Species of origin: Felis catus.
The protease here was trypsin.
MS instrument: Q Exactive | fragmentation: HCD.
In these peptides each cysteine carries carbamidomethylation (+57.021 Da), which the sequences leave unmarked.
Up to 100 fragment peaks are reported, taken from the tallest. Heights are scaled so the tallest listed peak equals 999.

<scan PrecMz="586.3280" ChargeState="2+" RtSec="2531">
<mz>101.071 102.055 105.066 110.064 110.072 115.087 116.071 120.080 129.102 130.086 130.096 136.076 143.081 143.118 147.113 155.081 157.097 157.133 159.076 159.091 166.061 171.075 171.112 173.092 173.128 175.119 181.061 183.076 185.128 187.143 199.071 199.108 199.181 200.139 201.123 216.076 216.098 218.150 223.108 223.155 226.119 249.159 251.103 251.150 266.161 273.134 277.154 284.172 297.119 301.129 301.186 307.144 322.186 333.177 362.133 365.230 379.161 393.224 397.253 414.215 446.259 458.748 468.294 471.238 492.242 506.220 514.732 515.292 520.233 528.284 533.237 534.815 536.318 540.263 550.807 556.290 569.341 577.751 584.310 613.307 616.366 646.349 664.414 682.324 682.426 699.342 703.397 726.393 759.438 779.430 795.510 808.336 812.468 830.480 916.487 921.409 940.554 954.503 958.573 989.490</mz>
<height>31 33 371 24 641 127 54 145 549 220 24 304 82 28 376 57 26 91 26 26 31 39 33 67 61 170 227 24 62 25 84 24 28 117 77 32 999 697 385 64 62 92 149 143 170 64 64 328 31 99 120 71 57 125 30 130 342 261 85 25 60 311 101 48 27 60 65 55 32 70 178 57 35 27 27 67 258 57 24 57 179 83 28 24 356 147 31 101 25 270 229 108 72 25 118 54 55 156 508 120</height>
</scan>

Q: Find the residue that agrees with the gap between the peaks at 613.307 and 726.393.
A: For a gap of 113.086, the match is leucine or isoleucine (L/I), with residue mass 113.084.

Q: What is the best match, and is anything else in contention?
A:
1. AAIHYGILDAK	0.99

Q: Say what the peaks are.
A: 110.072: immonium H, 115.087: a2, 129.102: y1-18, 130.086: y1-17, 136.076: immonium Y, 143.081: b2, 147.113: y1, 200.139: y2-18, 201.123: y2-17, 218.150: y2, 322.186: AIH internal, 333.177: y3, 365.230: a4, 393.224: b4, 414.215: IHY internal, 446.259: y4, 458.748: y8^2, 471.238: IHYG internal, 515.292: y9^2, 550.807: y10^2, 556.290: b5, 613.307: b6, 616.366: y6, 726.393: b7, 779.430: y7, 916.487: y8, 954.503: b9